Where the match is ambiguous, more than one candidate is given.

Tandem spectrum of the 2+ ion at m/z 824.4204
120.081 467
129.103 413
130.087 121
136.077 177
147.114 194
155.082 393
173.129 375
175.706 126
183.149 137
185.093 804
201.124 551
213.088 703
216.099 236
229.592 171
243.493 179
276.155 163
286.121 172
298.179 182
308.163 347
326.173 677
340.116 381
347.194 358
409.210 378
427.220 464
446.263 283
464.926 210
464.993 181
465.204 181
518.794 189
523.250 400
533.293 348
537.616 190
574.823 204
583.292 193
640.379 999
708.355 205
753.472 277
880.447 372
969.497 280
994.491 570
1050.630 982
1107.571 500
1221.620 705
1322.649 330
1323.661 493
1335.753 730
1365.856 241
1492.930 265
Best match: DPLTNLNTAFDVAEK
Conf.: near certain, 99%
Alternative assignments: none in contention
PTMs: none
Chemical formula: C72H114N18O26
Precursor mass error: +6.7 ppm
Share of listed intensity explained: 49%
From protein: Alpha-actinin-1 (ACTN1, P12814)
Species: Homo sapiens
Neutral mass: 1646.826 Da
Specificity: one end was not made by the enzyme
Matched peaks: a2+ 185.093, y11+ 1221.620, b2+ 213.088, b3+ 326.173, y9+ 994.491, y10+ 1107.571, Imm-F 120.081, b4+ 427.220, y1-H2O+ 129.103, b5-H2O+ 523.250, b4-H2O+ 409.210, y8+ 880.447, y3+ 347.194, b3-H2O+ 308.163, y4+ 446.263, int. TN 216.099, y6+ 708.355, y1+ 147.114, a3+ 298.179, y2+ 276.155, y1-NH3+ 130.087

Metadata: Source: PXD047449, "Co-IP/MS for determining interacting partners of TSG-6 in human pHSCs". Organism: Homo sapiens. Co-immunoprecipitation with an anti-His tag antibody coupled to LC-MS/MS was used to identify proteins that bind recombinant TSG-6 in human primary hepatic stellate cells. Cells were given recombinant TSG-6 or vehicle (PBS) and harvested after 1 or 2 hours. The sample: material: primary hepatic stellate cells; treatment: recombinant His-tagged TSG-6; time: 2 h; extract: anti-His tag co-immunoprecipitation. Digestion of the proteins employed trypsin. Fragmentation: HCD; instrument: Orbitrap Fusion.